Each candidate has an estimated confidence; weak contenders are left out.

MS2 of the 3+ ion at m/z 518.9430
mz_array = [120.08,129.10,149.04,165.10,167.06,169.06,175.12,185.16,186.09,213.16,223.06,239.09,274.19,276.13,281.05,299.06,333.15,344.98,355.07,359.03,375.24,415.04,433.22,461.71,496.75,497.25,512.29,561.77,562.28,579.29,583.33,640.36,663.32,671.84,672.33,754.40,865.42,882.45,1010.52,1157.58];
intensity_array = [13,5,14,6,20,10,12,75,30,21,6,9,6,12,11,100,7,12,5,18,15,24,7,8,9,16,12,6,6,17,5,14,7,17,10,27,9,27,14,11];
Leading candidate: LVGQFQQNGAHTVR
Probability: 99%
Modified residues: none | Monoisotopic mass: 1553.8063 Da | Explained intensity: 59% | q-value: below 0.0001 | Source protein: Epimerase (BATR1942_02740, A0ABM5LUL8) | Residues: 16-29 | Taxon: Bacillus atrophaeus | Residues whose order the peaks leave open: L1-V2, G3-Q4
Ions assigned: y1 at 175.12, y2 at 274.19, y3 at 375.24, y4 at 512.29, y5 at 583.33, y6 at 640.36, y7 at 754.40, y8 at 882.45, y9 at 1010.52, y10 at 1157.58, y10^2 at 579.29, y12^2 at 671.84, b2 at 213.16, y8-17 at 865.42, y8-17^2 at 433.22, y9-18^2 at 496.75, y9-17^2 at 497.25, y12-17^2 at 663.32, a2 at 185.16, int(GQ) at 186.09, int(QF) at 276.13, int(GQF) at 333.15, imm. F at 120.08

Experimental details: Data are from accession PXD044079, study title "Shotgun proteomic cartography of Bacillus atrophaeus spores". The sample was prepared from Bacillus atrophaeus ATCC 9372. Conditions of this sample: strain: ATCC 9372; material: spores; extract: SDS-PAGE single band, trypsin digest. Enzyme: trypsin. The mass spectrometer was Q Exactive HF.